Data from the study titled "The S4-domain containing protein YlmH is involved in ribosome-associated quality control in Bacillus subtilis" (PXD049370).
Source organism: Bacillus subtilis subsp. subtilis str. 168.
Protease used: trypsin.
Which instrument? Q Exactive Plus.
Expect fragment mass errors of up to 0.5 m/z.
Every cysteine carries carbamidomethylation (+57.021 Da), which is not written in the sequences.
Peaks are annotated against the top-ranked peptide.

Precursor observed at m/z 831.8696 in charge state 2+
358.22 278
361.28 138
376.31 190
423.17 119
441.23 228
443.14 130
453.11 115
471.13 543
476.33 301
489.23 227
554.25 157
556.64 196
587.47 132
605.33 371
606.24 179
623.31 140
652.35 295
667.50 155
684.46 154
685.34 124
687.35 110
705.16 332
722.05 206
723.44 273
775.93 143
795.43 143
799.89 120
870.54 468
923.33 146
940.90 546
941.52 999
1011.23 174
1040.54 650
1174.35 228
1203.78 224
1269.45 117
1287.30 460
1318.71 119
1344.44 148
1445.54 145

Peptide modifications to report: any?
Modified: yes (oxidation on M8).

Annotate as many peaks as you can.
376.31: y4, 489.23: y5 +I, 652.35: y6 +Y, 723.44: y7 +A, 870.54: y8 +M[Oxidation], 941.52: y9 +A, 471.13: y9(2+), 1040.54: y10 +V, 1203.78: y11 +Y, 1318.71: y12 +D, 623.31: b5, 722.05: b6 +V, 1011.23: b9 +AM[Oxidation]A, 1174.35: b10 +Y, 1287.30: b11 +I, 1344.44: b12 +G, 1445.54: b13 +T, 358.22: y4-H2O, 443.14: b4-NH3, 605.33: b5-H2O, 705.16: b6-NH3, 923.33: b8-NH3, 1269.45: b11-H2O

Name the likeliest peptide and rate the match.
1) DNDDYVAM[Oxidation]AYIGTAK - confident